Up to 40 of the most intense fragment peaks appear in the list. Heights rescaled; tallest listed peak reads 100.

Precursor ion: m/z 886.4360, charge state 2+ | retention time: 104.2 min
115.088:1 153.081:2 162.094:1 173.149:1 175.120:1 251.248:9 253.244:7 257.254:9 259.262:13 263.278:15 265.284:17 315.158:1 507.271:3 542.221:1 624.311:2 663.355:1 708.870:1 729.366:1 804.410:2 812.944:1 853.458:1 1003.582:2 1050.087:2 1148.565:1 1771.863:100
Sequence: [TMTpro]-SDGGLAPMDAFSGSR
How sure: about even
Also possible: none
Measured neutral mass: 1770.857 Da
Matched peaks: y1 at 175.120, y6 at 624.311, b2 at 507.271, b9 at 1148.565, prec at 1771.863

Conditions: Taxonomy: Cricetulus griseus. Sample details: run type: fraction series; strain: CHO-K1 GS; material: cells; extract: tryptic peptides, high pH reversed-phase fraction; fraction: fraction 2. Digest: trypsin. The instrument used was timsTOF Pro.